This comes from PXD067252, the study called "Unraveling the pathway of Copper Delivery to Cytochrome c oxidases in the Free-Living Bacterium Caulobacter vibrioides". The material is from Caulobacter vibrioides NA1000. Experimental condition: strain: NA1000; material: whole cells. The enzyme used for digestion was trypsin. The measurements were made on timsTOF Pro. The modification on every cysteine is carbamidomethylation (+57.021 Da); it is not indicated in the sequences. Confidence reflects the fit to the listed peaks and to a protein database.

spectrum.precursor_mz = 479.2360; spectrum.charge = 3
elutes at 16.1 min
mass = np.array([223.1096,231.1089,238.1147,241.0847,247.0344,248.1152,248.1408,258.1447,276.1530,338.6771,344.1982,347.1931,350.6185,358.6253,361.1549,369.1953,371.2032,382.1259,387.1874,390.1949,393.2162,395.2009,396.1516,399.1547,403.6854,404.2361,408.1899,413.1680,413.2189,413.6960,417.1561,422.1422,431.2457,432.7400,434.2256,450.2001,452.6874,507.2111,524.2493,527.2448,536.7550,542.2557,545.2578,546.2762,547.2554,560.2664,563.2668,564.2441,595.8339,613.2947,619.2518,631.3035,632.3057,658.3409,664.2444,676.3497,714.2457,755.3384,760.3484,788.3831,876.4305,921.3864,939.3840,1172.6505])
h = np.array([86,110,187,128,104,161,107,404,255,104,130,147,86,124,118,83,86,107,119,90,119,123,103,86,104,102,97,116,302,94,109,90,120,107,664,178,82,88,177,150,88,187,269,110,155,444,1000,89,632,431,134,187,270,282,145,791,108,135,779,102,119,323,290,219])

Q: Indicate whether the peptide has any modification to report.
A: No, none.

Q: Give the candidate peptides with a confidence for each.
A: KGGTSEAEIESAEK, probability 0.99

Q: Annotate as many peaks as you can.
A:
m/z 258.1447: y2-H2O
m/z 276.1530: y2
m/z 338.6771: y6++
m/z 344.1982: b4
m/z 347.1931: y3
m/z 413.2189: b5-H2O
m/z 434.2256: y4
m/z 542.2557: b6-H2O
m/z 545.2578: b11++
m/z 560.2664: b6
m/z 563.2668: y5
m/z 613.2947: b7-H2O
m/z 631.3035: b7
m/z 658.3409: y6-H2O
m/z 676.3497: y6
m/z 760.3484: b8
m/z 876.4305: y8

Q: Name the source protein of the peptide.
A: Leucine--tRNA ligase (leuS, B8GW27), residues 292 to 305.